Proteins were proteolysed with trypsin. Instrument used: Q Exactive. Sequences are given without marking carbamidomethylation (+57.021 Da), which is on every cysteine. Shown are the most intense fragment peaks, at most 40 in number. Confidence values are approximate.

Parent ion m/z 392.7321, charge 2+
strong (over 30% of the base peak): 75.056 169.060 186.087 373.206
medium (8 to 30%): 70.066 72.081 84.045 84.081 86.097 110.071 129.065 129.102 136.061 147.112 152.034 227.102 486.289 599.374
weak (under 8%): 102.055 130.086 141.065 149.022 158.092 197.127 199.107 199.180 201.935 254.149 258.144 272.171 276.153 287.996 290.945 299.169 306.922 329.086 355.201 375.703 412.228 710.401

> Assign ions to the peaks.
147.11 is y1 | 276.15 is y2 | 373.21 is y3 | 486.29 is y4 | 599.37 is y5 | 186.09 is b2 | 299.17 is b3 | 129.10 is y1-H2O | 130.09 is y1-NH3 | 258.14 is y2-H2O | 355.20 is y3-H2O | 710.40 is y6-NH3 | 169.06 is b2-NH3 | 158.09 is a2 | 199.11 is int PE-CO | 227.10 is int PE | 70.07 is P immonium | 84.05 is E-H2O immonium | 84.08 is K-NH3 immonium | 86.10 is L/I immonium | 102.06 is E immonium

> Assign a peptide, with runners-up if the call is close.
GQILPEK
How sure: very strong, 99%
Also possible: -

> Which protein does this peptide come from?
Microtubule-associated protein 1A (Map1a, P34926, Rattus norvegicus), residues 1339 to 1345; the same sequence is also encoded elsewhere (other genes: 2).